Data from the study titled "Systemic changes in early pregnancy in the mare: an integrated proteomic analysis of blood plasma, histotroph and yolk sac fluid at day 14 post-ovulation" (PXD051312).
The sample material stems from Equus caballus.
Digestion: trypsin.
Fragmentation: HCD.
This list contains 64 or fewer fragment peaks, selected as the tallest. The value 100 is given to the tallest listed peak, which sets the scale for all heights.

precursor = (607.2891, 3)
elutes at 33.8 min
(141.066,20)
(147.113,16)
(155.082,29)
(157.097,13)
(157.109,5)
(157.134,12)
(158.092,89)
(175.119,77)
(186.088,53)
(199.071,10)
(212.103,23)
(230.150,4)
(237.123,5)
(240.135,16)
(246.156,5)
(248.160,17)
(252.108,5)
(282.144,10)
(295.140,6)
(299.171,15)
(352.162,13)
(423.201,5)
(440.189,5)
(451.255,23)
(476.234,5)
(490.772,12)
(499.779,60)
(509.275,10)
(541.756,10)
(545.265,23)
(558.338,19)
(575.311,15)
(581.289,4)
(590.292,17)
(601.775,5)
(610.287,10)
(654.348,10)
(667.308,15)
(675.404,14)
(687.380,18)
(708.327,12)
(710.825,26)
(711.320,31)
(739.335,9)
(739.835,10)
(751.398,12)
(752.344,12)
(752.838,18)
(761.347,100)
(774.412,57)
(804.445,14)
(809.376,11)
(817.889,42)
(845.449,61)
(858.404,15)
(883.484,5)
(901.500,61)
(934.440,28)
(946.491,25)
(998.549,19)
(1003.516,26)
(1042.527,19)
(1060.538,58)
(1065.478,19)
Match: NAITSNHMSRYPSGER 99%
Modified residues: none | Molecular formula: C74H118N26O26S | Mass error: +1.3 ppm | Intensity explained: 44% | From protein: Complement factor H (CFH, F6ZQ77) | Location: 1011-1026 | Organism: Equus caballus | Observed mass: 1818.845 Da | Residues the ladder does not order: N1-A2, S9-R10, P12-E15
Assigned peaks:
(141.066,20) = unassigned
(147.113,16) = unassigned
(155.082,29) = unassigned
(157.097,13) = unassigned
(157.109,5) = y1-18
(157.134,12) = unassigned
(158.092,89) = a2
(175.119,77) = y1
(186.088,53) = b2
(199.071,10) = unassigned
(212.103,23) = unassigned
(230.150,4) = unassigned
(237.123,5) = unassigned
(240.135,16) = unassigned
(246.156,5) = unassigned
(248.160,17) = unassigned
(252.108,5) = int NH
(282.144,10) = b3-17
(295.140,6) = unassigned
(299.171,15) = b3
(352.162,13) = unassigned
(423.201,5) = unassigned
(440.189,5) = int TSNH
(451.255,23) = unassigned
(476.234,5) = y8^2
(490.772,12) = unassigned
(499.779,60) = unassigned
(509.275,10) = unassigned
(541.756,10) = y9^2
(545.265,23) = y5
(558.338,19) = unassigned
(575.311,15) = unassigned
(581.289,4) = unassigned
(590.292,17) = unassigned
(601.775,5) = y10-17^2
(610.287,10) = y10^2
(654.348,10) = unassigned
(667.308,15) = y11^2
(675.404,14) = unassigned
(687.380,18) = unassigned
(708.327,12) = y6
(710.825,26) = y12^2
(711.320,31) = y12^2 M+1
(739.335,9) = unassigned
(739.835,10) = unassigned
(751.398,12) = unassigned
(752.344,12) = y13-18^2
(752.838,18) = y13-17^2
(761.347,100) = y13^2
(774.412,57) = unassigned
(804.445,14) = unassigned
(809.376,11) = y14-17^2
(817.889,42) = y14^2
(845.449,61) = unassigned
(858.404,15) = unassigned
(883.484,5) = unassigned
(901.500,61) = unassigned
(934.440,28) = y8-17
(946.491,25) = unassigned
(998.549,19) = unassigned
(1003.516,26) = unassigned
(1042.527,19) = unassigned
(1060.538,58) = unassigned
(1065.478,19) = y9-17
Another precursor seems to contribute: GPGGTASEAQLAR, charge 2, m/z 607.81; its peaks: b2 155.082, b3 212.103, y2 246.156, y5 558.338, y6 687.380, y7 774.412, y8 845.449, y9 946.491, y10 1003.516, y11 1060.538